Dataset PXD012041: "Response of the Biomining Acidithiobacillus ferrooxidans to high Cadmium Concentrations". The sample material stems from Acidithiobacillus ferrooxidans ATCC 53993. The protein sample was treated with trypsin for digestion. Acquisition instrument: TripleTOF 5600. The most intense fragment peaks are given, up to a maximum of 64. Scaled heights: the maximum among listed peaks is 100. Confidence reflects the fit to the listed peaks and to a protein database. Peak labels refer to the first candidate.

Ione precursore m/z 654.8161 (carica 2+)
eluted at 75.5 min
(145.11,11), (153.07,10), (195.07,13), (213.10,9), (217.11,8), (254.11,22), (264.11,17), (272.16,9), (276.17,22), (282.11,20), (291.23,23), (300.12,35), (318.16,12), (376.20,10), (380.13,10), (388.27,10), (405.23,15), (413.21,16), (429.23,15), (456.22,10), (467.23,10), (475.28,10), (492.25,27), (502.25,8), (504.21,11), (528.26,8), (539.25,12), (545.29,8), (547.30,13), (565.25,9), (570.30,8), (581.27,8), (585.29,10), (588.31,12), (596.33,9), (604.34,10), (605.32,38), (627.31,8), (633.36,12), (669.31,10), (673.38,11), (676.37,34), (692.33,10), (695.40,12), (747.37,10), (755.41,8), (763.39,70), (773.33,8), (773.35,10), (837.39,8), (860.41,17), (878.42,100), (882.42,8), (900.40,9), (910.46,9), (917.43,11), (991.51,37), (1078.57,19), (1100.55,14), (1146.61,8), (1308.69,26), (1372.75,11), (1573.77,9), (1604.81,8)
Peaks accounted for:
- y2 +TR, 276.17
- y4 +SE, 492.25
- y5 +L, 605.32
- y6 +A, 676.37
- y7 +S, 763.39
- y8 +D, 878.42
- y9 +I, 991.51
- y5-NH3, 588.31
- y8-H2O, 860.41
- b3-H2O, 300.12
- b4-H2O, 413.21
Ranking:
- [Acetyl]-STSIDSALSETR, probability 0.99
Modifications: acetylation on the N-terminus | Chemical formula: C52H89N15O24 | Monoisotopic mass: 1307.6205 Da | Share of listed intensity explained: 41% | Bond coverage: 7 of 11 | Source protein: Acetyl-coenzyme A synthetase (acs, A0A2W1KCC9) | Protein's organism: Acidithiobacillus ferrooxidans | Observed mass: 1307.618 Da | Order not fixed by the main ion series: S1-S3, S9-E10, T11-R12